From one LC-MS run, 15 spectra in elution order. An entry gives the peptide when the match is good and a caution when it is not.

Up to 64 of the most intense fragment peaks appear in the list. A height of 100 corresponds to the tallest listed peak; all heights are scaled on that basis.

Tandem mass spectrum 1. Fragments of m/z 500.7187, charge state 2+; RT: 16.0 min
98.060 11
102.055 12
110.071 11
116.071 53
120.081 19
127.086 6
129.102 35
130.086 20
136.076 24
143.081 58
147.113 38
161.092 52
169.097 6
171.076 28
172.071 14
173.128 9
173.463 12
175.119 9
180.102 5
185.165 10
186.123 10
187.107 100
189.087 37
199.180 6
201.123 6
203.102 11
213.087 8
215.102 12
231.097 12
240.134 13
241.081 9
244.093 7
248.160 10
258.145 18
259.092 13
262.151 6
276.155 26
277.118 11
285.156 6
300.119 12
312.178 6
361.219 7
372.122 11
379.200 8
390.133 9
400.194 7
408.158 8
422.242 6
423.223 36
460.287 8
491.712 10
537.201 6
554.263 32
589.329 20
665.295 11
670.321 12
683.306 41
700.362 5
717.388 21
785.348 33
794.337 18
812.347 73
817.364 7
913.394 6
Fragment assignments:
102.06 → immonium E
120.08 → immonium F
129.10 → y1-H2O
130.09 → y1-NH3
147.11 → y1
161.09 → a2
171.08 → b2-H2O
189.09 → b2
203.10 → internal TE-CO
213.09 → internal TE-H2O
231.10 → internal TE
241.08 → internal EE-H2O
258.15 → y2-H2O
259.09 → internal EE
276.16 → y2
277.12 → internal FE
300.12 → b3-H2O
372.12 → internal EEM-H2O
390.13 → internal EEM
408.16 → internal EMF
423.22 → y3
491.71 → prec-H2O^2+
537.20 → internal EEMF
554.26 → y4
665.30 → y5-H2O
683.31 → y5
794.34 → y6-H2O
812.35 → y6
913.39 → y7
Candidates, best first: {"STEEMFEK": "99%"}

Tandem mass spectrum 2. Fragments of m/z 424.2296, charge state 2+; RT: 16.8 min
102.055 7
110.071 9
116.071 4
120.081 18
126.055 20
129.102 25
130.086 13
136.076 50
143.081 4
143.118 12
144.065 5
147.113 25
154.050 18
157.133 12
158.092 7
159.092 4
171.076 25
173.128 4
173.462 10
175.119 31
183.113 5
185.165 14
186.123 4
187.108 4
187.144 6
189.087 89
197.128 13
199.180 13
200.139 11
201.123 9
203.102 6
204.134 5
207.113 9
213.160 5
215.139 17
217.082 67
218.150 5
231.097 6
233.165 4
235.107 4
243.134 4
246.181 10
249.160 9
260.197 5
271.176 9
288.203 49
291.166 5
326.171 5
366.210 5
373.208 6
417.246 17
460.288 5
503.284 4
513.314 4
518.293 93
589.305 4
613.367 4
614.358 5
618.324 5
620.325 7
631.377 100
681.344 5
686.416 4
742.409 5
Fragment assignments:
102.06 → immonium E
158.09 → y1-NH3
175.12 → y1
187.14 → internal IT-CO
189.09 → a2
197.13 → internal IT-H2O
203.10 → internal TE-CO
215.14 → internal IT
217.08 → b2
231.10 → internal TE
243.13 → internal EI
271.18 → y2-NH3
288.20 → y2
417.25 → y3
518.29 → y4
613.37 → y5-H2O
631.38 → y5
742.41 → y6-H2O
Candidates, best first: {"SEITELR": "85%"}

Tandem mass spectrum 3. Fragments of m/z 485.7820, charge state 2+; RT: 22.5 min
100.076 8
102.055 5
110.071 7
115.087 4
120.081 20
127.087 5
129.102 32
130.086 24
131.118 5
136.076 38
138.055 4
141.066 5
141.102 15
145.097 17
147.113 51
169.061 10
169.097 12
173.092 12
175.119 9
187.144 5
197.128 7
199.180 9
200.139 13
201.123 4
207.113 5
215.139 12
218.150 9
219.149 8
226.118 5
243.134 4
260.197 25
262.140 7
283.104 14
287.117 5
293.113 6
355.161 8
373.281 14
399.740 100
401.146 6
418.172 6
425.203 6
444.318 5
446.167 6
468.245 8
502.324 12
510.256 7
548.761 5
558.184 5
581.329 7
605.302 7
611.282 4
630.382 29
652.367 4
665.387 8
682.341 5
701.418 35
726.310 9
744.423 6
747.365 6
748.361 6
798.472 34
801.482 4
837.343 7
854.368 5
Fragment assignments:
102.06 → immonium E
129.10 → y1-H2O
130.09 → y1-NH3
141.10 → internal PA-CO
145.10 → a2
147.11 → y1
169.10 → internal PA
173.09 → b2
200.14 → y2-H2O
201.12 → y2-NH3
215.14 → internal EL-CO
218.15 → y2
226.12 → internal PAG
243.13 → internal EL
355.16 → internal PAGE
399.74 → y8^2+
444.32 → y4
468.25 → internal PAGEL
581.33 → internal PAGELL
630.38 → y6
701.42 → y7
798.47 → y8
Candidates, best first: {"ATPAGELLAK": "95%"}

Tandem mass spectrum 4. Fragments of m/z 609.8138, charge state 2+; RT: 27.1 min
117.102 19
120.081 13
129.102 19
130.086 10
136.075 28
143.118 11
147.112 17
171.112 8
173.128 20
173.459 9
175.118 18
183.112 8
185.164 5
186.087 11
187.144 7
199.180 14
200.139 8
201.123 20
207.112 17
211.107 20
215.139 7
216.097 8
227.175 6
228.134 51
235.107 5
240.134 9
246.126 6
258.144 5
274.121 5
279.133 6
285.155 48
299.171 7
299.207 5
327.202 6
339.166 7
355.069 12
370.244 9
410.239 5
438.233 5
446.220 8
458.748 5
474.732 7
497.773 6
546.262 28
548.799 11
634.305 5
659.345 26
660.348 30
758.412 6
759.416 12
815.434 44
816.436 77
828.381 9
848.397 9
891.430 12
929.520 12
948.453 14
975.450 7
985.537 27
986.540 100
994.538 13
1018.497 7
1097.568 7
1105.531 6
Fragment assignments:
129.10 → y1-H2O
130.09 → y1-NH3
147.11 → y1
173.13 → a2
183.11 → b2-H2O
200.14 → y2-H2O
201.12 → b2
240.13 → b3-H2O
258.14 → b3
634.31 → y6
848.40 → y8
1018.50 → y10
1105.53 → y11
Candidates, best first: {"LSGLDVTEGEAK": "60%", "ISGLDVTEGEAK": "30%"}

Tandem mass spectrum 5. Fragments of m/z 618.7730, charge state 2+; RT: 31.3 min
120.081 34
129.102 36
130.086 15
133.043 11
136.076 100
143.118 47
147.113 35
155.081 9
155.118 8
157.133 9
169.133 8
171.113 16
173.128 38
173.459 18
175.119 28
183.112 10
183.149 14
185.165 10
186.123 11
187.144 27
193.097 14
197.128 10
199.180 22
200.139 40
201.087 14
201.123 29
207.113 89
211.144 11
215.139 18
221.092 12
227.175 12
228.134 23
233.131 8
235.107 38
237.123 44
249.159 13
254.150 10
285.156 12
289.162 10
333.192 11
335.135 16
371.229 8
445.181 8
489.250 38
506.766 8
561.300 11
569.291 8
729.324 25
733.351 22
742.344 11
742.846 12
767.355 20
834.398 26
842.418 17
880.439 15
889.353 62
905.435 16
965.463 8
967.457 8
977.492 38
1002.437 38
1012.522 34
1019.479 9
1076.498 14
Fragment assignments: no ion series assigned
Candidates, best first: unknown

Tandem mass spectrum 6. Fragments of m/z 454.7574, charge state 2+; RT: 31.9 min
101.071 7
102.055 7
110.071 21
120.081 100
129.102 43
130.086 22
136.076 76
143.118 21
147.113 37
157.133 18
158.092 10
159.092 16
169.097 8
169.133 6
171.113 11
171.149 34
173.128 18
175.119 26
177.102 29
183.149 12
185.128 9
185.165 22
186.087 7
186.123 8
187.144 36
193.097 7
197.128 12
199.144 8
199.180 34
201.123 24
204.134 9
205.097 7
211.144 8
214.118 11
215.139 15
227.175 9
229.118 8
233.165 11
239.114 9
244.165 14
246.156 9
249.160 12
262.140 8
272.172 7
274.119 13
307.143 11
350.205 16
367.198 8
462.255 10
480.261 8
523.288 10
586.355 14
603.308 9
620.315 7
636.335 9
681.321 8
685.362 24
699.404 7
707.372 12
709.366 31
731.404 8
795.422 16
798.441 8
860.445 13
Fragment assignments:
129.10 → y1-H2O
130.09 → y1-NH3
136.08 → immonium Y
143.12 → a2
147.11 → y1
171.11 → b2
262.14 → y2
462.26 → y4
795.42 → y7
Candidates, best first: {"LGYISIDK": "85%"}

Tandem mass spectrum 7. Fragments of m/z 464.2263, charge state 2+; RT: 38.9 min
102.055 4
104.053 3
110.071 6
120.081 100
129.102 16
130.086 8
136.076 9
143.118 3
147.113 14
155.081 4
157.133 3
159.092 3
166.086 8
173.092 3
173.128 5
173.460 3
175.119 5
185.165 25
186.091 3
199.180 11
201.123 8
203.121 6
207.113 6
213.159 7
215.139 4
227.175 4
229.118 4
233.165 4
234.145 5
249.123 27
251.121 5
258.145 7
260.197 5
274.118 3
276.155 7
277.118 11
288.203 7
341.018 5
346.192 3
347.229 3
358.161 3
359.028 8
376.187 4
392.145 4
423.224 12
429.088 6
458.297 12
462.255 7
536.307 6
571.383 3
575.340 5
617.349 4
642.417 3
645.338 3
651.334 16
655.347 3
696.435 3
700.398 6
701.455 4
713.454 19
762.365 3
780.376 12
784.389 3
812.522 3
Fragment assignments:
102.06 → immonium E
120.08 → immonium F
129.10 → y1-H2O
130.09 → y1-NH3
147.11 → y1
201.12 → internal DI-CO
229.12 → internal DI
249.12 → a2
258.15 → y2-H2O
276.16 → y2
277.12 → b2
358.16 → internal EDI
376.19 → internal DIF
392.15 → b3
423.22 → y3
536.31 → y4
651.33 → y5
762.37 → y6-H2O
780.38 → y6
Candidates, best first: {"FEDIFEK": "95%"}

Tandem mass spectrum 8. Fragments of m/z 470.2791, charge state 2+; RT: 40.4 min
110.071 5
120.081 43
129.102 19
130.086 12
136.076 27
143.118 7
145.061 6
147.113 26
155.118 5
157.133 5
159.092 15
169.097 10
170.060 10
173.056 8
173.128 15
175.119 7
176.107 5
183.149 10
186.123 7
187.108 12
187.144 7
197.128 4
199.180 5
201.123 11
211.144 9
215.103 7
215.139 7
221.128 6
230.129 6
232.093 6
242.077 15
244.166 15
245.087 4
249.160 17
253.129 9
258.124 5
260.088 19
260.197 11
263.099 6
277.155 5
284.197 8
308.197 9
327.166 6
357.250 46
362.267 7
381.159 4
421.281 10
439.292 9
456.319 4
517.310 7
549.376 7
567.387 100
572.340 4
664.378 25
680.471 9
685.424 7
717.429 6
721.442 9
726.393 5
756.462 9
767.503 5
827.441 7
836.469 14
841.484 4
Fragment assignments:
129.10 → y1-H2O
130.09 → y1-NH3
145.06 → a2
147.11 → y1
173.06 → b2
232.09 → a3
242.08 → b3-H2O
260.09 → b3
260.20 → y2
284.20 → y5^2+
308.20 → internal LPP
421.28 → internal LPPI
567.39 → y5
680.47 → y6
767.50 → y7
Candidates, best first: {"DGSLPPILK": "80%"}

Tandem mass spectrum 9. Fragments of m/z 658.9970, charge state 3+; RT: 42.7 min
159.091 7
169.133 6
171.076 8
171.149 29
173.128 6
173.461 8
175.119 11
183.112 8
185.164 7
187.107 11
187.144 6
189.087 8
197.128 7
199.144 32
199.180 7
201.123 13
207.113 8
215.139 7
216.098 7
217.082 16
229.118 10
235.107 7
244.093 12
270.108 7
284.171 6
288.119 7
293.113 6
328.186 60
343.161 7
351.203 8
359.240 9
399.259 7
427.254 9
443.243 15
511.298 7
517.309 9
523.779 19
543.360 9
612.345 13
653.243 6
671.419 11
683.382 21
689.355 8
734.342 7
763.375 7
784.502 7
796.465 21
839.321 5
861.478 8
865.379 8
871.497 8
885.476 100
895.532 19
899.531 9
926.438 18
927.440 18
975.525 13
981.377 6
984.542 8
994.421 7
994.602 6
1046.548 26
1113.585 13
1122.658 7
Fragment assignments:
189.09 → a2
217.08 → b2
284.17 → y2
511.30 → y5
612.35 → y6
653.24 → b6
683.38 → y7
796.47 → y8
895.53 → y9
981.38 → b10
994.60 → y10
1122.66 → y12
Candidates, best first: {"TDSGEYEAGAVVIATGAVHK": "99%"}

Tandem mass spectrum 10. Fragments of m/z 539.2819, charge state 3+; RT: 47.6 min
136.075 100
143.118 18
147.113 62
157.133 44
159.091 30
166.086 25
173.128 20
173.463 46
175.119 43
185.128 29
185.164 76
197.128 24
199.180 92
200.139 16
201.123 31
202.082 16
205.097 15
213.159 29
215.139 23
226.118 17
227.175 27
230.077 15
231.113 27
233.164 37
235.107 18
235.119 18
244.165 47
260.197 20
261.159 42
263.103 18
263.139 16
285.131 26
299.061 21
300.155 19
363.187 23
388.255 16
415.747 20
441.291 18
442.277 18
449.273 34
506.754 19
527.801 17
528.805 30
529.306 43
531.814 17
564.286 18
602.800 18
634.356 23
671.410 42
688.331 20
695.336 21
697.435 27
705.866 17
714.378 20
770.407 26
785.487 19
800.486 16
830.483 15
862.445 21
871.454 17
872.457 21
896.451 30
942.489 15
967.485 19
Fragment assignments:
147.11 → y1
199.18 → a2
227.18 → b2
363.19 → y3
564.29 → y10^2+
695.34 → y12^2+
714.38 → y6
942.49 → y8
Candidates, best first: {"IIFDGQDLTHISEK": "75%"}

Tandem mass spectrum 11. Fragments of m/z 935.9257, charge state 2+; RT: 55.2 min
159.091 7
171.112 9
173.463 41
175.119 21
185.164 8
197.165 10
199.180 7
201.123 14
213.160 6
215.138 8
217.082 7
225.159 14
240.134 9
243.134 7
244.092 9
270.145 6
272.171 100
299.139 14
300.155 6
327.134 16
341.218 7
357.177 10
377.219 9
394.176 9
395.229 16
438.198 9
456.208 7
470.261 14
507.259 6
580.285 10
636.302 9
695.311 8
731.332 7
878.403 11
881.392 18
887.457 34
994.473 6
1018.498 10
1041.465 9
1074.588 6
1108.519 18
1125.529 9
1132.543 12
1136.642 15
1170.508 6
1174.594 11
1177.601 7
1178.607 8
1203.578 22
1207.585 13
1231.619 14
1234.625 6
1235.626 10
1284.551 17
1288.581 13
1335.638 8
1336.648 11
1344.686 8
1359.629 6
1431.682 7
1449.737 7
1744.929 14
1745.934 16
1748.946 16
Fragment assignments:
175.12 → y1
240.13 → b3-H2O
272.17 → y2
357.18 → internal EIN
456.21 → b5-H2O
731.33 → y6
878.40 → y7
1041.47 → y8
1170.51 → y9
1284.55 → y10
Candidates, best first: {"GSISEINEYFTENDPR": "90%"}

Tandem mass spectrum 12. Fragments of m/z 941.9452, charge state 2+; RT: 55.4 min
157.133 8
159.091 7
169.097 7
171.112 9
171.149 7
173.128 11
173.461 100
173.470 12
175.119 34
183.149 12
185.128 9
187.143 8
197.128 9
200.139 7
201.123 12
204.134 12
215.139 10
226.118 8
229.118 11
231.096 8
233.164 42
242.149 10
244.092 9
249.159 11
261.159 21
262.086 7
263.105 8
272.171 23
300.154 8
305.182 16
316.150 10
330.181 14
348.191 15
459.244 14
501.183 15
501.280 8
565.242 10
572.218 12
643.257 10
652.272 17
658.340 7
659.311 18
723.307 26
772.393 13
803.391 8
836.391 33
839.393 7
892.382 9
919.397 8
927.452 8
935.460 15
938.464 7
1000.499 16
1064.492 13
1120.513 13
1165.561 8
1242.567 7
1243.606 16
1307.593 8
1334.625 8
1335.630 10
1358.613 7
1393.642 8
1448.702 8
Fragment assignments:
175.12 → y1
233.16 → a2
261.16 → b2
316.15 → internal SLD
330.18 → b3-H2O
348.19 → b3
565.24 → y5
652.27 → y6
659.31 → y7-CH4SO
723.31 → y7
772.39 → y8-CH4SO
836.39 → y8
935.46 → y9
1000.50 → y10-CH4SO
1064.49 → y10
1307.59 → y12
1358.61 → y13-CH4SO
Candidates, best first: {"LFSLDNEEVIASGM[+15.9949]ADR": "99%"}

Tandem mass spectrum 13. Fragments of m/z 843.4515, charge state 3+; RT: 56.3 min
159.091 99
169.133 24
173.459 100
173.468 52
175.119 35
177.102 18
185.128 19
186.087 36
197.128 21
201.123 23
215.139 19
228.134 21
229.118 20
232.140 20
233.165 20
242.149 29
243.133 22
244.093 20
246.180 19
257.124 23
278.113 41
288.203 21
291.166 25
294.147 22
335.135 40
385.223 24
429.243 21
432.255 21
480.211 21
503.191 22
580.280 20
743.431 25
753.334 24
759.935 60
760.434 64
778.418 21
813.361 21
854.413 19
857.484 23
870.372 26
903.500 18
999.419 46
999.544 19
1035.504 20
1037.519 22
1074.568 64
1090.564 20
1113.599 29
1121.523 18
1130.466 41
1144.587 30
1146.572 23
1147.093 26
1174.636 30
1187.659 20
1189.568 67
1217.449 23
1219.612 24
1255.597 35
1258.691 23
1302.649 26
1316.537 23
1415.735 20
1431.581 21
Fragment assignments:
246.18 → y2
743.43 → y7
1090.56 → y10
1113.60 → b10
1219.61 → y11
1415.74 → y13
Candidates, best first: {"KLTLNVGYSHPVEFEAPEGITVK": "60%"}

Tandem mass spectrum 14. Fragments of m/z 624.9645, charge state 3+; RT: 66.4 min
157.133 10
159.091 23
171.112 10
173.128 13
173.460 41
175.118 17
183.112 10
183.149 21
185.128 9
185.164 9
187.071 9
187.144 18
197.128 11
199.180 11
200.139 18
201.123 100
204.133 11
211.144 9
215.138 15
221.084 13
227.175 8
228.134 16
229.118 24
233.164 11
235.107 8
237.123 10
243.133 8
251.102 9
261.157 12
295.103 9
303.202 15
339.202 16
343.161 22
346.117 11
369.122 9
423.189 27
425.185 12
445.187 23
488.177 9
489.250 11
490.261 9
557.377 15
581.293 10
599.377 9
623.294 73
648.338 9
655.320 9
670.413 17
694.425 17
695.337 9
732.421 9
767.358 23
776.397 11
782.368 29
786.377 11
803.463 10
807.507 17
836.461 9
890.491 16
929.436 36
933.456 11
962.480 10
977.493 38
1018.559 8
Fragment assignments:
201.12 → a2
229.12 → b2
303.20 → y3
343.16 → b3
445.19 → internal NIGC[+57.0215]
581.29 → y5
695.34 → y6
782.37 → y7
929.44 → y8
Candidates, best first: {"DINIGC[+57.0215]GTIFSNYDGVK": "90%"}

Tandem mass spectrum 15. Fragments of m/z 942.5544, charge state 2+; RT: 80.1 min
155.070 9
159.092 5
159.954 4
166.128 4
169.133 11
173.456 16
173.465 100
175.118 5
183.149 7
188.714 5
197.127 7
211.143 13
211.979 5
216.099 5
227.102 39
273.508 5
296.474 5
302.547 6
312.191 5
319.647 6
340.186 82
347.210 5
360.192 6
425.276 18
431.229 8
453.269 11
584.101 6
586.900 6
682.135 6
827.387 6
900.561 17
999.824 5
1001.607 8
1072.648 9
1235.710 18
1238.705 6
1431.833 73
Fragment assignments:
169.13 → internal PV-CO
175.12 → y1
183.15 → a2
197.13 → internal PV
211.14 → b2
227.10 → internal PE
312.19 → a3
340.19 → b3
360.19 → internal PVY
425.28 → a4
431.23 → internal PVYA
453.27 → b4
900.56 → y8
1001.61 → y9
1072.65 → y10
1235.71 → y11
1431.83 → y13
Candidates, best first: {"IPEIPVYATPFALALIR": "99%"}

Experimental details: The peptides result from digestion with trypsin. Instrument used: Orbitrap Fusion. Fragmentation used: HCD.